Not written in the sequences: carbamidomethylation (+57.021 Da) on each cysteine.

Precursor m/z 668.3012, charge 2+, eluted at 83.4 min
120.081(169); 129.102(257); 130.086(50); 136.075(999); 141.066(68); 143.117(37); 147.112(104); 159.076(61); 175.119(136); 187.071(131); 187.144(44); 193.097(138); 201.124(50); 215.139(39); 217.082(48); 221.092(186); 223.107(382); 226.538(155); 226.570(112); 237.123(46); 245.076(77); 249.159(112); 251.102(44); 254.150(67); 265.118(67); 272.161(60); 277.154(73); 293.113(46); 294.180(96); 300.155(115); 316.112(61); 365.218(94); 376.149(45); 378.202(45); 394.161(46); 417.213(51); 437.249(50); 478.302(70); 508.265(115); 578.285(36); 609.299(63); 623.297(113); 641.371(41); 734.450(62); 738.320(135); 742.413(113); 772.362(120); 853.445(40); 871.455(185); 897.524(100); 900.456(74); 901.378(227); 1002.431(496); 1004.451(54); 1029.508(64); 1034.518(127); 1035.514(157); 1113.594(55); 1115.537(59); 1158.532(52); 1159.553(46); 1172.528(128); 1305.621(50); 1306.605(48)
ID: YGITYDDFWR
Estimated confidence: 0.99
Modifications: none | Chemical formula: C64H82N14O18 | Mass error: -4.0 ppm | Intensity explained: 46% | Bonds covered: 8 of 9 | Source protein: Periplasmic component of amino acid ABC-type transporter/signal transduction system (Ferpe_1931, H9UEN7) | Protein positions: 479-488 | Protein's organism: Fervidobacterium pennivorans | Stretches of unproven order: F8-W9
Assignments:
  175.119 y1
  508.265 y3
  623.297 y4
  738.320 y5
  901.378 y6
  1002.431 y7
  1115.537 y8
  1172.528 y9
  221.092 b2
  417.213 b4-H2O
  193.097 a2
  187.144 int. IT-CO
  215.139 int. IT
  237.123 int. TY-CO
  254.150 int. GIT-H2O
  265.118 int. TY
  272.161 int. GIT
  378.202 int. ITY
  120.081 F immonium
  136.075 Y immonium
Probable second peptide in the scan: ADLYETYLAFK, 2+, precursor 667.34. Ions: y1 147.112, b2 187.071, y2 294.180, b3 300.155, y3 365.218, y4 478.302, y6 742.413, y7 871.455, y8 1034.518

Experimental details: The biological source of the sample is Fervidobacterium pennivorans DSM 9078. Sample details: strain: DSM 9078; genome: CP003260. Protease used: trypsin. Source instrument: Orbitrap Exploris 480.